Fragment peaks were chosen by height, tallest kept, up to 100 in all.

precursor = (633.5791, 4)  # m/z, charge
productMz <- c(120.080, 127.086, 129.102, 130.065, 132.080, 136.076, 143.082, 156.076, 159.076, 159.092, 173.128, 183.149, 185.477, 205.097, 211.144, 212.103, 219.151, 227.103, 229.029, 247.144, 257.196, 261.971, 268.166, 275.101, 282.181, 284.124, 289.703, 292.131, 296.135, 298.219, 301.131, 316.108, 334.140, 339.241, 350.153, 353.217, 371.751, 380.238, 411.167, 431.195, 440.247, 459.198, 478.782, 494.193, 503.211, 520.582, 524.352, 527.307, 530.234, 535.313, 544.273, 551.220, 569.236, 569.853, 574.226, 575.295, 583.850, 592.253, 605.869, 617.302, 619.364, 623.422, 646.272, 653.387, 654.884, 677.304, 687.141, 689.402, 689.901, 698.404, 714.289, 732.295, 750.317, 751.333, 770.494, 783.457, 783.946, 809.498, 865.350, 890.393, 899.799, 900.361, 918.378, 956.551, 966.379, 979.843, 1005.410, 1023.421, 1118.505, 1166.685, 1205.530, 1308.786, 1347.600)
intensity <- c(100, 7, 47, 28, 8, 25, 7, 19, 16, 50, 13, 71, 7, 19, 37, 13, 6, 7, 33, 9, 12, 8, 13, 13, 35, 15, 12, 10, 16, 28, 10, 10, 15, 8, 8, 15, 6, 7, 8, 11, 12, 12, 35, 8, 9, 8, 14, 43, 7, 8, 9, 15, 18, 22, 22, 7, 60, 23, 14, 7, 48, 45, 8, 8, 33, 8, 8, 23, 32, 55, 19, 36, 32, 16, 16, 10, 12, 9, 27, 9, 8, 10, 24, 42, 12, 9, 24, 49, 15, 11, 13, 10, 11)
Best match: KKGPLVFGEPIAASLGTDGTHYWS
Confidence: very strong
Modifications: none
Precursor error: +0.7 ppm
Bond coverage: 16 of 23
Organism: Homo sapiens
Measured neutral mass: 2530.287 Da
Residues the ladder does not order: G3-L5, G8-E9, G19-T20, H21-Y22, W23-S24
Marked peaks: [(120.080, "immonium F"), (129.102, "b2++"), (136.076, "immonium Y"), (143.082, "internal-AA"), (159.076, "internal-AS"), (159.092, "immonium W"), (183.149, "internal-PL-CO"), (205.097, "internal-FG"), (211.144, "internal-PL"), (227.103, "internal-EP"), (247.144, "internal-VF"), (257.196, "b2"), (268.166, "internal-GPL"), (282.181, "internal-PIA"), (284.124, "internal-GEP"), (292.131, "y2"), (296.135, "internal-GTH"), (301.131, "internal-HY"), (334.140, "internal-FGE"), (353.217, "internal-PIAA"), (431.195, "internal-FGEP"), (440.247, "internal-PIAAS"), (459.198, "internal-GTHY"), (478.782, "b9++"), (503.211, "y9-H2O++"), (524.352, "b5"), (527.307, "b10++"), (583.850, "b11++"), (592.253, "y4"), (619.364, "b12++"), (623.422, "b6"), (654.884, "b13++"), (689.402, "b14-H2O++"), (689.901, "b14-NH3++"), (698.404, "b14++"), (750.317, "y6"), (770.494, "b7"), (783.457, "b16++"), (809.498, "b8-H2O"), (865.350, "y7"), (956.551, "b9"), (966.379, "y8"), (1005.410, "y9-H2O"), (1023.421, "y9"), (1118.505, "y10-H2O"), (1166.685, "b11"), (1205.530, "y11-H2O"), (1308.786, "b13"), (1347.600, "y13-H2O")]

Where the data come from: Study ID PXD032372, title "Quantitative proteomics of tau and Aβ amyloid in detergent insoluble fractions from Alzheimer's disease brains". organism=Homo sapiens. Recorded for this sample: material: frontal cortex; clinical group: Alzheimer's disease. Digestion of the proteins employed Lys-N. The fragmentation method was HCD, and the measurements were made on Orbitrap Eclipse.